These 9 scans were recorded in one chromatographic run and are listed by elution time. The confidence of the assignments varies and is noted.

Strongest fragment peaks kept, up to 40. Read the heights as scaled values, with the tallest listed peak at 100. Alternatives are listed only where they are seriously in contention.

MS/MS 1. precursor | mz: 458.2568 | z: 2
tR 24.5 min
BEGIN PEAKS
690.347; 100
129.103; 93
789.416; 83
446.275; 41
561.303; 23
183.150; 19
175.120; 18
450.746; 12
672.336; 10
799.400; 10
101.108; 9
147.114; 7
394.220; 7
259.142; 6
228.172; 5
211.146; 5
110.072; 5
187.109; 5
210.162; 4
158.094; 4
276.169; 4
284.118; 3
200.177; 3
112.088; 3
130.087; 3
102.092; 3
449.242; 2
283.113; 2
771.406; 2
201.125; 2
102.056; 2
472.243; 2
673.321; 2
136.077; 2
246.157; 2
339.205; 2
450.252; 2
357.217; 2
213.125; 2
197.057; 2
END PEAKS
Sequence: no confident match
Precursor neutral mass: 914.499 Da

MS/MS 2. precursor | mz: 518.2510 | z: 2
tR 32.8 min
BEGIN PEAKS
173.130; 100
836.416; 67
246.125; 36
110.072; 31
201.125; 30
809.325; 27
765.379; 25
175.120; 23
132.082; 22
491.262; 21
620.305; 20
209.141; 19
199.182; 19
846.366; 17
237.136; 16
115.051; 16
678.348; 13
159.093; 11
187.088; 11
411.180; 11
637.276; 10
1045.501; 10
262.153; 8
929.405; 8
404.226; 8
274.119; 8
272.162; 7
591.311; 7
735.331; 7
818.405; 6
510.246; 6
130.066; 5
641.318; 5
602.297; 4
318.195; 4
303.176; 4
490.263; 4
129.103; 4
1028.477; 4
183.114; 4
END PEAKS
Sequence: LLGN(deam)QC(cam)SSR (more likely than not, 70%)
Precursor neutral mass: 1034.487 Da
Peaks accounted for:
y1: 175.120
a2: 199.182
y2: 262.153
b5-NH3: 510.246
y5: 637.276
y7: 809.325

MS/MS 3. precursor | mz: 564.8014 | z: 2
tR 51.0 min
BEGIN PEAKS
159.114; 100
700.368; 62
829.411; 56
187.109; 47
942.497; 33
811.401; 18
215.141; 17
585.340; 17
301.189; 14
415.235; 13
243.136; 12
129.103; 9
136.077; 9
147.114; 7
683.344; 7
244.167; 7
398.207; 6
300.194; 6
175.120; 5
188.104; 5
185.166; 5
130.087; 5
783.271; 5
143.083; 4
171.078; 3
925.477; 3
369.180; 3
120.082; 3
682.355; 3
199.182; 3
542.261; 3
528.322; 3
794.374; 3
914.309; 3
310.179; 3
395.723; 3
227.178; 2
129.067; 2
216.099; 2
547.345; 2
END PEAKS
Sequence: SVIEN(deam)GINGPK (almost certain, 99%)
Explained intensity: 86%
Cleavages seen: 9 of 10
Protein: Uncharacterized protein (101744109, A0A8R1WIC9)
Position in protein: 121-131
Precursor neutral mass: 1127.588 Da
Peaks accounted for:
y1-H2O: 129.103
y1-NH3: 130.087
y1: 147.114
a2: 159.114
b2: 187.109
internal-IE-CO: 215.141
internal-IE: 243.136
y2: 244.167
b3: 300.194
y3: 301.189
y4-NH3: 398.207
y4: 415.235
y5: 528.322
y6: 585.340
y7-NH3: 683.344
y7: 700.368
y8-H2O: 811.401
y8: 829.411
y9-NH3: 925.477
y9: 942.497

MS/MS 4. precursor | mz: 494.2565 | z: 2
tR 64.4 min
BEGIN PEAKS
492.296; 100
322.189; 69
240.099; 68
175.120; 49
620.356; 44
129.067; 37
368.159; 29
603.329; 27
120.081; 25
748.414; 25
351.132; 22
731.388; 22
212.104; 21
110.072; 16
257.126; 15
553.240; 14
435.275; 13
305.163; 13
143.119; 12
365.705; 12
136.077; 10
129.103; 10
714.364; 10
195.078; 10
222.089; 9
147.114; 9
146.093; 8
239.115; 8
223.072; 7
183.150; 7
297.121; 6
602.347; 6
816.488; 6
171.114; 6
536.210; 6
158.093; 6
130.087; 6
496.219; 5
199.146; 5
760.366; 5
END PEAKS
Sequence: (pyro)-EQQQGLFR (more likely than not, 75%)
Precursor neutral mass: 986.498 Da
Peaks accounted for:
immonium F: 120.081
internal-GL-CO: 143.119
y1-NH3: 158.093
internal-GL: 171.114
y1: 175.120
a2: 212.104
b2-H2O: 222.089
b2-NH3: 223.072
b2: 240.099
internal-QQ: 257.126
y2-NH3: 305.163
y2: 322.189
b3-NH3: 351.132
b3: 368.159
y3: 435.275
y4: 492.296
b4: 496.219
b5-NH3: 536.210
b5: 553.240
y5-NH3: 603.329
y5: 620.356
y6-NH3: 731.388
y6: 748.414

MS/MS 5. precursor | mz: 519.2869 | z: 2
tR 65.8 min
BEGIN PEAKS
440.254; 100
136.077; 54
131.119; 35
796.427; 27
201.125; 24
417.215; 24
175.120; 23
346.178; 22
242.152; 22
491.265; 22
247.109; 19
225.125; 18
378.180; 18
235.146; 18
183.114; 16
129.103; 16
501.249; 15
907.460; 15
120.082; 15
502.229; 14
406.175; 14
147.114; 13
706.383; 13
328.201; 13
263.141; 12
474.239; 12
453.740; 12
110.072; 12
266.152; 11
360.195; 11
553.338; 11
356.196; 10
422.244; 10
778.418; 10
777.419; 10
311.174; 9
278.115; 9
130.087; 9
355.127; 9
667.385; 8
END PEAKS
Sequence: LQENLPN(-nh3)VK (more likely than not, 70%)
Precursor neutral mass: 1036.559 Da
Peaks accounted for:
y1-H2O: 129.103
y1-NH3: 130.087
y1: 147.114
b2-NH3: 225.125
b2: 242.152
y4-H2O: 422.244
y4: 440.254
y8-H2O(2+): 453.740
y5: 553.338
y6: 667.385
y7-H2O: 778.418
y7: 796.427
y8-NH3: 907.460

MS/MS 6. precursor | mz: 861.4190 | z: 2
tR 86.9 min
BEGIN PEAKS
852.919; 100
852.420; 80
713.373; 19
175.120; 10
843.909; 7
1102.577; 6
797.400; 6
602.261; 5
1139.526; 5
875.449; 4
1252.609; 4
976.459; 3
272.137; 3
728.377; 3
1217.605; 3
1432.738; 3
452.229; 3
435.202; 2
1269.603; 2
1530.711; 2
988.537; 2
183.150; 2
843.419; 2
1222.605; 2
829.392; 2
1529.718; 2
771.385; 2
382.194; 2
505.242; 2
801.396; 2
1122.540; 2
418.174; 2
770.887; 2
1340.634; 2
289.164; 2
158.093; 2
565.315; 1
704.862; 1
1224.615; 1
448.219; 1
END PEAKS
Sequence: unidentified
Precursor neutral mass: 1720.823 Da

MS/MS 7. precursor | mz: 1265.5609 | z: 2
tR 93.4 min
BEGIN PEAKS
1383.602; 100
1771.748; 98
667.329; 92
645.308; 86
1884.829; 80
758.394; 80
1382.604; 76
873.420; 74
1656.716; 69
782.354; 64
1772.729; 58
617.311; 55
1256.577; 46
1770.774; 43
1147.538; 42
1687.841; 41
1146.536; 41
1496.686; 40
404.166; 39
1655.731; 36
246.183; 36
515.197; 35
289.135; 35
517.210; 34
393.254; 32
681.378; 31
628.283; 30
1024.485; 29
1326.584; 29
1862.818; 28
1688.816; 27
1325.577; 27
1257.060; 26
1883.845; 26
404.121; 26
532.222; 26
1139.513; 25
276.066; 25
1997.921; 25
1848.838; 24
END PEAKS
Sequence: KC(cam)DQIIDC(cam)LGGEDEIDC(cam)NFVK as its M+2 isotope (highly likely, 90%)
Explained intensity: 64%
Cleavages seen: 14 of 20
Precursor neutral mass: 2529.107 Da (M+2 peak)
Peaks accounted for:
y2: 246.183
internal-C(cam)D: 276.066
b2: 289.135
y3: 393.254
b3: 404.166
b4-NH3: 515.197
internal-C(cam)DQI: 517.210
b4: 532.222
a5: 617.311
b5-NH3: 628.283
b5: 645.308
y5: 667.329
b6: 758.394
y6: 782.354
b7: 873.420
y8: 1024.485
y9: 1139.513
b9: 1146.536
b9 M+1: 1147.538
y11: 1325.577
y11 M+1: 1326.584
y12: 1382.604
y12 M+1: 1383.602
y14: 1655.731
y16: 1883.845

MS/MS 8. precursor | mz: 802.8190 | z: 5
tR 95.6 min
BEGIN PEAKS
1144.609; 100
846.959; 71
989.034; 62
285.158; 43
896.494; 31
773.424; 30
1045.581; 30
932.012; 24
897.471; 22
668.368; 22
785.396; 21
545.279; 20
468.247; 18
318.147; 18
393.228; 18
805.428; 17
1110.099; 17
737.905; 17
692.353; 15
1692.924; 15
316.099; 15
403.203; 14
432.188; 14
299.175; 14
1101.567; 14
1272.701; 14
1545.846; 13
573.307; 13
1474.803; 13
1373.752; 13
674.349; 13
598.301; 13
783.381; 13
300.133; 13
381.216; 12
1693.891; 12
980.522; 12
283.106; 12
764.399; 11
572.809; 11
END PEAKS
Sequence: VQGM(ox)LFAGTK(cam)SATQGNQQINAVFATTKPEIHSLSFSK (about even, 60%)
Precursor neutral mass: 4009.059 Da
Peaks accounted for:
b3: 285.158
internal-INA: 299.175
internal-QGN: 300.133
y3: 381.216
y4: 468.247
b5: 545.279
y10(2+): 572.809
y10(2+) M+1: 573.307
y6: 668.368
b13-H2O(2+): 674.349
b6: 692.353
y13(2+): 737.905
y14(2+): 773.424
y7: 805.428
y15(2+): 846.959
y16(2+): 896.494
y17(2+): 932.012
y18-NH3(2+): 980.522
y18(2+): 989.034
y19(2+): 1045.581
y10: 1144.609
y11: 1272.701
y12: 1373.752
y13: 1474.803
y14: 1545.846
y15: 1692.924

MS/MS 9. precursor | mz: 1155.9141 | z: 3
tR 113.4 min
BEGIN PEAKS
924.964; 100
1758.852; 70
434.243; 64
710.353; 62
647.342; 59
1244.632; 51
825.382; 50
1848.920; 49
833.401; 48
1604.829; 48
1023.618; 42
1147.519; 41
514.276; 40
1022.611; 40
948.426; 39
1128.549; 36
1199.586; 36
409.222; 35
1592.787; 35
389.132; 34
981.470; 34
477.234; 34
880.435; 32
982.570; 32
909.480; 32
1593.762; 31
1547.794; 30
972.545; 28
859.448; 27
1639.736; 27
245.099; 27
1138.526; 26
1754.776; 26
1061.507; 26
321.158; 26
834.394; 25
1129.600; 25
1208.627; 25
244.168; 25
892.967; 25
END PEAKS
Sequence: RLEENINIFDFTLTPDEVEKIN(deam)GFDTHTR as its M+1 isotope (more likely than not, 80%)
Precursor neutral mass: 3464.720 Da (M+1 peak)
Peaks accounted for:
y4: 514.276
y7: 833.401
y8: 948.426
y9: 1061.507
b9: 1129.600
b10: 1244.632
y15: 1758.852

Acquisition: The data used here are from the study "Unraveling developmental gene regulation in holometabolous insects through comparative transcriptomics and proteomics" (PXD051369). Organism: Bombyx mori. Sample conditions: material: whole animal; time: egg, freshly laid (white); stage: egg. Protein digestion was performed with trypsin. Acquisition details: instrument Orbitrap Exploris 480, fragmentation HCD.